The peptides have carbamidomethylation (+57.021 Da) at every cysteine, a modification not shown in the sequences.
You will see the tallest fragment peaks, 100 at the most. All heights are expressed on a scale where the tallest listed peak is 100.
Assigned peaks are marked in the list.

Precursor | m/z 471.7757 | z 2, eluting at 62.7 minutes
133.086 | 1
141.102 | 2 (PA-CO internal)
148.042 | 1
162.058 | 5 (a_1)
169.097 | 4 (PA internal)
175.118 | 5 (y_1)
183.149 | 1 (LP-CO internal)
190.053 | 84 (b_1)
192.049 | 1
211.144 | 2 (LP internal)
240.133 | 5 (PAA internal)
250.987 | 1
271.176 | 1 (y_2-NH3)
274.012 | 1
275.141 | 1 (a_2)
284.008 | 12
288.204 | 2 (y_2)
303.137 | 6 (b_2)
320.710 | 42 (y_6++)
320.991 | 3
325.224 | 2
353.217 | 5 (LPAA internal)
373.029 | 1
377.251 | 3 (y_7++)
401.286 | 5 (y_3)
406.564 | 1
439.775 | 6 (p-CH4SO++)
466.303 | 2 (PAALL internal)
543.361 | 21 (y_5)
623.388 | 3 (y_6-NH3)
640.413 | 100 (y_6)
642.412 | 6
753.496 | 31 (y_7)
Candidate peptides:
#1 [Acetyl]-M[Oxidation]LPAALLR (almost certain, 99%)
PTMs: acetylation on the N-terminus and oxidation on M1; Precursor error: +0.0 ppm; Intensity explained: 92%; Backbone bonds with an ion: 6 of 7; Protein: ATP synthase F(1) complex subunit delta, mitochondrial (ATP5F1D, P30049); Position in protein: 1-8; Organism: Homo sapiens; Stretches of unproven order: none

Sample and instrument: The sample was obtained from Homo sapiens. Proteolysis was carried out with trypsin. Note that fragmentation was by HCD.